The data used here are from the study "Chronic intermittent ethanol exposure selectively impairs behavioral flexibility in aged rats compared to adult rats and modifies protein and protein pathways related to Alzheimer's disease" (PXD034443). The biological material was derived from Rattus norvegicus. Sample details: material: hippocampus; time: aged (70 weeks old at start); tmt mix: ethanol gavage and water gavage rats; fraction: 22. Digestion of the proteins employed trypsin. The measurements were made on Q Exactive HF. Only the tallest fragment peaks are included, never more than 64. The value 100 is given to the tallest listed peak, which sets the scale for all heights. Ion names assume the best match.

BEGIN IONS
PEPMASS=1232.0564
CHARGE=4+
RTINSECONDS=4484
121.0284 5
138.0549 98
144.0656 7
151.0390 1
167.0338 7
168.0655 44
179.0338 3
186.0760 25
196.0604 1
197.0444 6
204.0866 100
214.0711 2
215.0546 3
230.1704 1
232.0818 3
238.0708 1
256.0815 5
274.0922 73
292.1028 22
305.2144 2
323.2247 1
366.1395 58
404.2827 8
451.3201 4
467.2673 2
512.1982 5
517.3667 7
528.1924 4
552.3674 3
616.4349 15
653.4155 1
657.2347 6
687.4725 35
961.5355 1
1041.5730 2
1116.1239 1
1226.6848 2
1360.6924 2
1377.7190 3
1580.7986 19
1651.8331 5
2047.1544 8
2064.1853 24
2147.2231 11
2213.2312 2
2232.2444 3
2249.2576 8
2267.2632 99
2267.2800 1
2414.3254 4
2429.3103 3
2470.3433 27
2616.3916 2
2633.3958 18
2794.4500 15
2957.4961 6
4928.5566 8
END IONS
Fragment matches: 451.32 y1 +K[TMTpro], 552.37 y2 +T, 653.42 y3 +T, 1377.72 y10, 404.28 b1 +[TMTpro]-V, 517.37 b2 +L, 616.43 b3 +V, 687.47 b4 +A, 1226.68 b9, 1360.69 y10-NH3, 138.05 HexNAc fragment oxonium, 144.07 HexNAc fragment oxonium, 168.07 HexNAc-2H2O oxonium, 186.08 HexNAc-H2O oxonium, 204.09 HexNAc oxonium, 274.09 NeuAc-H2O oxonium, 292.10 NeuAc oxonium, 366.14 HexHexNAc oxonium, 528.19 Hex2HexNAc oxonium, 657.23 HexHexNAcNeuAc oxonium, 2064.19 Y0, 2267.26 Y1, 2470.34 Y2, 2794.45 Y4, 305.21 tag ion
First choice: [TMTpro]-VLVAPPSEEANTTK[TMTpro] with an N-glycan of about 2861 Da, composition not settled
How sure: fairly confident